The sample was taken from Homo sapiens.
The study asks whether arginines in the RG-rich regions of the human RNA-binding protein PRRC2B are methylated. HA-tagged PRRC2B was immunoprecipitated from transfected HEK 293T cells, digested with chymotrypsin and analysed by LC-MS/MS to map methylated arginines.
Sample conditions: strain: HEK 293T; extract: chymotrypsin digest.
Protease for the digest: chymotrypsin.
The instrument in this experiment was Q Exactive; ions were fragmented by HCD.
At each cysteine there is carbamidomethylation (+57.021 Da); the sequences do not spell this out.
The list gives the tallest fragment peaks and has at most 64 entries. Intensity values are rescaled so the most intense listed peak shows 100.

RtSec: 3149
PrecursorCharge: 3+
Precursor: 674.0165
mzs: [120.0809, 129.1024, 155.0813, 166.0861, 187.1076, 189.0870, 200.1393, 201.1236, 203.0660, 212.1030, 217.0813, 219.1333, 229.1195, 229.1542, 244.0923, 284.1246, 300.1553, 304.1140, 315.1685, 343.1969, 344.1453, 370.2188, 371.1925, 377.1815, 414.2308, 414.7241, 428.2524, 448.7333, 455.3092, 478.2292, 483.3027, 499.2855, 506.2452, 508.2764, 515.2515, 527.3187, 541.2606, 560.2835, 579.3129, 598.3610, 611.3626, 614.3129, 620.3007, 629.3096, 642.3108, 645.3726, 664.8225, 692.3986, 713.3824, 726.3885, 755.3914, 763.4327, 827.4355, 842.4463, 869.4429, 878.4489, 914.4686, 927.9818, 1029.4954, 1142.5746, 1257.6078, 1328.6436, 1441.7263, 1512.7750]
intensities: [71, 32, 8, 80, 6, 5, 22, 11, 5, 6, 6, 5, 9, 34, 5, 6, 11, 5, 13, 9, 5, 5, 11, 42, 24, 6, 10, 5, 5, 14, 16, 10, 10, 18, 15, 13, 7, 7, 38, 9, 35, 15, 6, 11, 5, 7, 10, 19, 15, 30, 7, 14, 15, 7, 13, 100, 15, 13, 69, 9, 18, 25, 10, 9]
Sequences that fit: {"VRNIQDTSDLDAIAKDVF": "99%"}
Modified residues: none; Matched intensity: 65%; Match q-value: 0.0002
Fragment ions:
y1	166.09
b2-NH3++	120.08
b9	1029.50
y5	579.31
b5	611.36
b6	726.39
b12	1328.64
int AK	200.14
y6	692.40
b11	1257.61
y4	508.28
b4	483.30
b8	914.47
b7	827.44
b9++	515.25
y7	763.43
b16-H2O++	869.44
b17++	927.98
int AKD	315.17
int LDA	300.16
b11++	629.31
int DAIA	371.19
int DL-CO	201.12
b12++	664.82
b13	1441.73
int IAKD	428.25
b9-H2O++	506.25
int KDV	343.20
b14	1512.78
int DL	229.12
b10	1142.57
int DT	217.08
b11-H2O++	620.30
a4	455.31
int SD	203.07
int DLD	344.15
int TS	189.09
b8-H2O++	448.73
int QD	244.09
int DTS	304.11
b3	370.22
Probable second peptide in the scan: ITPADSGLITPGGF (2+), giving y4 377.18, y5 478.23, b7 642.31, b8 755.39